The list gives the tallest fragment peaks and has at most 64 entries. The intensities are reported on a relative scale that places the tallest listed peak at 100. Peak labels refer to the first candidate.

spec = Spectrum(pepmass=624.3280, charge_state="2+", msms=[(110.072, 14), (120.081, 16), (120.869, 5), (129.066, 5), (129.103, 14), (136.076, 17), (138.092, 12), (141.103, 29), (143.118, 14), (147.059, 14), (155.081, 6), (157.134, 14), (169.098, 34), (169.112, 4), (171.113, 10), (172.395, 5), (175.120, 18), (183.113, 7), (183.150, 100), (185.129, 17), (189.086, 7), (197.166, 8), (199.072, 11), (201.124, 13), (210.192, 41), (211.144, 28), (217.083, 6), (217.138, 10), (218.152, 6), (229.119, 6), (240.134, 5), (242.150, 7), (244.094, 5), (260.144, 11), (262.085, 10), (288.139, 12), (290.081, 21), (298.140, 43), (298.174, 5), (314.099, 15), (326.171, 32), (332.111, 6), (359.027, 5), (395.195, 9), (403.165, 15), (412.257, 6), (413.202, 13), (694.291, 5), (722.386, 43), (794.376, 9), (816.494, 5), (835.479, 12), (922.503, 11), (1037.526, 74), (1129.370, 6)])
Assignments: imm(Y) at 136.076, y1+ at 175.120, SI-H2O internal at 183.113, a2+ at 183.150, SI internal at 201.124, b2+ at 211.144, ID internal at 229.119, a3+ at 298.174, b3+ at 326.171, b4-H2O+ at 395.195, b4+ at 413.202, y6+ at 722.386, y7+ at 835.479, y8+ at 922.503, y9+ at 1037.526
Leading candidate: PIDSIYTPVSR
How sure: fairly high, 90%
Mods: none
Calculated mass: 1246.6558 Da
Precursor mass error: -11.5 ppm
Protein match: DNA-directed RNA polymerase subunit alpha (rpoA, P20429)
Protein positions: 165-175
Protein's organism: Bacillus subtilis
Measured neutral mass: 1246.641 Da
Specificity: one end was not made by the enzyme
Order not shown by the fragments: P1-I2, Y6-S10

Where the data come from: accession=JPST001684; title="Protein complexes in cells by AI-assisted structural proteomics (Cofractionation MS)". The material is from Bacillus subtilis subsp. subtilis str. 168. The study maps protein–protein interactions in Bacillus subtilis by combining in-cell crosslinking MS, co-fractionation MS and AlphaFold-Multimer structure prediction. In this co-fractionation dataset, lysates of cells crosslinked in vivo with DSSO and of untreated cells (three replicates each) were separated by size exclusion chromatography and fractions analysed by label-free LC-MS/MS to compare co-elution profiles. Digest: trypsin. The mass spectrometer was Q Exactive.